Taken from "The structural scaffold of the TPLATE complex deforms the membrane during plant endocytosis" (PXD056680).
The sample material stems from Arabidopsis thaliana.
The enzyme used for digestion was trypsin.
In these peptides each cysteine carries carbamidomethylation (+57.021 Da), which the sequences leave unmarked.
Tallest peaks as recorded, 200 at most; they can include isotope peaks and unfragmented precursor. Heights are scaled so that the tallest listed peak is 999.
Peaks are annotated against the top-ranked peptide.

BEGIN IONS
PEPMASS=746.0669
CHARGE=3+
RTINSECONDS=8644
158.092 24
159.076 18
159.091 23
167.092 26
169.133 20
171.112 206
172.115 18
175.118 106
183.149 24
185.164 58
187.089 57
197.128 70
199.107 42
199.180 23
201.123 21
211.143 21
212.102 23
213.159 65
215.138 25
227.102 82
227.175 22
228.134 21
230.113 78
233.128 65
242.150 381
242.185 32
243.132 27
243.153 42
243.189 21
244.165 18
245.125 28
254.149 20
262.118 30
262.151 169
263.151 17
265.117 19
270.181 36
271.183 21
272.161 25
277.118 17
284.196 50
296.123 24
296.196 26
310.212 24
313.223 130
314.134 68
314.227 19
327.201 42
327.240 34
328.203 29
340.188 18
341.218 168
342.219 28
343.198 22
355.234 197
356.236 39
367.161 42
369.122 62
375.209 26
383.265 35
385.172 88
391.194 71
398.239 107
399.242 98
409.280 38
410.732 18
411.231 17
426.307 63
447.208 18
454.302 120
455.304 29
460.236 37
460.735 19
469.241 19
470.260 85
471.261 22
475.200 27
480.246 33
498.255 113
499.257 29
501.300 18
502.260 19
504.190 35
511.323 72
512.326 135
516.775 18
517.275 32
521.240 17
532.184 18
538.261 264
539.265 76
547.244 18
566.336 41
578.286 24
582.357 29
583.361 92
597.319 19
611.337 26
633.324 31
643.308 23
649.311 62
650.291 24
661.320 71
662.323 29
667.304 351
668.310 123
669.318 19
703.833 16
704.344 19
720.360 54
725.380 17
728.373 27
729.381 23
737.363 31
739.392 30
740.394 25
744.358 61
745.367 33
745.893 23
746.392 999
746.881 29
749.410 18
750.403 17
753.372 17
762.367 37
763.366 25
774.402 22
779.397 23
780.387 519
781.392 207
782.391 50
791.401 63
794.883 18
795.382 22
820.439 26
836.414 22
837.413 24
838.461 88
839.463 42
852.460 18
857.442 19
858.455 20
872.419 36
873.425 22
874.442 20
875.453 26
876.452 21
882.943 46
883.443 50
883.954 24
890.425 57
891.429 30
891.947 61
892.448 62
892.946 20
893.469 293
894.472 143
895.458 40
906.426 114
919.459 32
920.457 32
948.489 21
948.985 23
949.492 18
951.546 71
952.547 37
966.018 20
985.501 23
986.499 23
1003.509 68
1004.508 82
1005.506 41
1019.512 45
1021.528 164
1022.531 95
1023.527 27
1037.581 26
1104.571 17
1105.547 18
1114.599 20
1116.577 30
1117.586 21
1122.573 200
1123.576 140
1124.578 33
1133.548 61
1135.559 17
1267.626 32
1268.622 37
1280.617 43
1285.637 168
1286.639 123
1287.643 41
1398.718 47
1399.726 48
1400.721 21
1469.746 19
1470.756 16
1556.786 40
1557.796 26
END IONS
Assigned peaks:
175.118	y1 +R
262.151	y2 +S
391.194	y3 +E
538.261	y4 +F
667.304	y5 +E
780.387	y6 +L
893.469	y7 +L
1021.528	y8 +Q
1122.573	y9 +T
1285.637	y10 +Y
1398.718	y11 +L
1469.746	y12 +A
1556.786	y13 +S
891.947	y15^2 +PE
948.489	y16^2 +L
171.112	b2 +VA
242.150	b3 +A
341.218	b4 +V
454.302	b5 +L
838.461	b9
951.546	b10 +L
158.092	y1-NH3
245.125	y2-NH3
521.240	y4-NH3
875.453	y7-H2O
1003.509	y8-H2O
1004.508	y8-NH3
502.260	y8-H2O^2
1104.571	y9-H2O
1105.547	y9-NH3
1267.626	y10-H2O
1268.622	y10-NH3
882.943	y15-H2O^2
749.410	b8-H2O
313.223	a4
426.307	a5
159.076	internal-SA
183.149	internal-LP-CO
185.164	internal-VL-CO
199.107	internal-PE-CO
199.180	internal-LL-CO
211.143	internal-LP
212.102	internal-TQ-H2O
213.159	internal-VL
215.138	internal-LE-CO
227.102	internal-PE
227.175	internal-LL
230.113	internal-TQ
243.132	internal-LE
254.149	internal-SAL-H2O
265.117	internal-YT
272.161	internal-SAL
277.118	internal-EF
284.196	internal-AVL
296.123	internal-PES-H2O
310.212	internal-VLP
314.134	internal-PES
340.188	internal-LPE
343.198	internal-TQL
355.234	internal-QLL
385.172	internal-PESA
498.255	internal-PESAL
661.320	internal-PESALY
172.115	b2 isotope
243.153	b3 isotope
263.151	y2 isotope
314.227	a4 isotope
342.219	b4 isotope
356.236	internal-QLL isotope
455.304	b5 isotope
499.257	internal-PESAL isotope
539.265	y4 isotope
662.323	internal-PESALY isotope
668.310	y5 isotope
669.318	y5 2nd isotope
781.392	y6 isotope
782.391	y6 2nd isotope
839.463	b9 isotope
876.452	y7-H2O isotope
883.443	y15-H2O^2 isotope
892.448	y15^2 isotope
892.946	y15^2 2nd isotope
894.472	y7 isotope
948.985	y16^2 isotope
949.492	y16^2 2nd isotope
952.547	b10 isotope
1005.506	y8-NH3 isotope
1022.531	y8 isotope
1023.527	y8 2nd isotope
1123.576	y9 isotope
1124.578	y9 2nd isotope
1286.639	y10 isotope
1287.643	y10 2nd isotope
1399.726	y11 isotope
1400.721	y11 2nd isotope
1470.756	y12 isotope
1557.796	y13 isotope
Peptide candidates:
- VAAVLPESALYTQLLEFESR (prob. 0.99)
Chemical formula: C102H162N24O32; Calculated monoisotopic mass: 2235.1787 Da; Error: +0.1 ppm; Share of listed intensity explained: 61%; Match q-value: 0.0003; Residues the ladder does not order: V1-A2, P6-E7